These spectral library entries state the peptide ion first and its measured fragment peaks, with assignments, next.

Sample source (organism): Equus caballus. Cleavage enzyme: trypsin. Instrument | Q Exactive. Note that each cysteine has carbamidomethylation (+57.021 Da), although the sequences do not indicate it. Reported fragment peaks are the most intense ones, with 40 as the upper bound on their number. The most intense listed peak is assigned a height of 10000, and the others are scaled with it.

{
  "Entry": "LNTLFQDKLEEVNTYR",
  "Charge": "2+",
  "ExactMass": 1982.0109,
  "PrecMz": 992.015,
  "data": [[136.076,810,"Imm-Y"],[158.093,886,"y1-NH3"],[165.103,892],[175.119,3838,"y1"],[183.113,1257],[187.144,2322,"internal TL-CO"],[198.087,1339,"internal NT-H2O"],[211.108,1389,"b2-NH3"],[215.139,1646,"internal TL"],[216.098,2305,"internal NT"],[228.135,8281,"b2"],[233.165,837,"internal LF-CO"],[244.093,817,"internal QD"],[261.160,726,"internal LF"],[276.134,1611,"internal FQ"],[283.177,1154],[285.157,952],[301.187,1170,"a3"],[311.171,8032,"b3-H2O"],[329.182,10000,"b3"],[338.183,797,"y2"],[391.161,1245,"internal FQD"],[396.261,825],[397.244,755],[414.272,853,"a4"],[424.256,1719,"b4-H2O"],[439.231,923,"y3"],[442.267,796,"b4"],[476.250,731,"internal NTLF"],[553.273,1971,"y4"],[652.341,2454,"y5"],[781.384,3086,"y6"],[910.429,4043,"y7"],[1023.512,4717,"y8"],[1151.606,3958,"y9"],[1266.633,3625,"y10"],[1377.674,1523,"y11-NH3"],[1394.693,3391,"y11"],[1488.671,1357],[1541.761,4141,"y12"]]
}
Chance of being right: 0.99

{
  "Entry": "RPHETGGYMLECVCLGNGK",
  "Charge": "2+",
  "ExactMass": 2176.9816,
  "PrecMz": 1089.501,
  "data": [[130.087,1312,"y1-NH3"],[133.043,2450,"Imm-C(cam)"],[138.055,2224],[147.113,1576,"y1"],[186.124,1115,"y2-H2O"],[195.113,2009],[204.135,5127,"y2"],[246.127,2544,"internal CL-CO"],[254.161,10000,"b2"],[260.107,1482,"internal CV"],[274.122,1547,"internal CL"],[283.140,1355],[301.151,2871,"y3-NH3"],[318.177,4153,"y3"],[329.127,1069],[331.145,1332,"internal CLG"],[340.162,2627],[358.172,2981,"y4-NH3"],[373.211,1329,"b3-H2O"],[375.199,7549,"y4"],[420.138,1246,"internal CVC"],[471.256,1652,"y5-NH3"],[488.284,3535,"y5"],[520.263,1406,"b4"],[631.288,1964,"y6-NH3"],[648.315,4255,"y6"],[898.418,1782,"b8"],[907.411,1152,"y8"],[1001.460,1094,"a9"],[1029.459,2576,"b9"],[1114.543,1726,"a10"],[1142.542,2104,"b10"],[1271.585,3887,"b11"],[1340.609,1790],[1431.617,1147,"b12"],[1502.689,4143,"a13"],[1530.687,1924,"b13"],[1599.693,1111],[1775.813,2007],[1860.824,1003,"b16"]]
}
Chance of being right: 0.99

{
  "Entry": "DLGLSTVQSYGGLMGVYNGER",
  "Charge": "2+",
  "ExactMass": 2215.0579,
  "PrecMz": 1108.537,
  "data": [[138.055,9312],[168.066,3433],[171.113,1843,"internal LG"],[175.119,5615,"y1"],[201.124,7339,"a2"],[204.087,4551],[229.119,4548,"b2"],[286.140,10000,"b3"],[399.224,3123,"b4"],[475.226,3186,"y4"],[638.290,4180,"y5"],[794.378,4172,"y7"],[1152.551,6089,"y11"],[1315.607,3860,"y12"],[1402.646,5781,"y13"],[1513.673,3484,"y14-NH3"],[1530.697,4302,"y14"]]
}
Chance of being right: 0.99

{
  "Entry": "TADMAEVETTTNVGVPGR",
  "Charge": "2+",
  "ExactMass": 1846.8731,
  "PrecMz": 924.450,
  "data": [[136.076,1353],[138.055,4734],[144.066,1232],[168.066,1272],[173.092,1494,"b2"],[175.119,3032,"y1"],[186.076,1188],[201.087,1165,"internal AE"],[204.088,1932],[220.715,941],[274.092,1660],[288.120,3896,"b3"],[312.167,1379,"y3-NH3"],[329.194,10000,"y3"],[485.283,2361,"y5"],[600.346,2230],[799.440,1116,"y8"],[900.485,1355,"y9"],[1001.544,2122,"y10"],[1130.582,3596,"y11"],[1229.651,2062,"y12"],[1358.690,2008,"y13"],[1429.725,1245,"y14"]]
}
Chance of being right: 0.99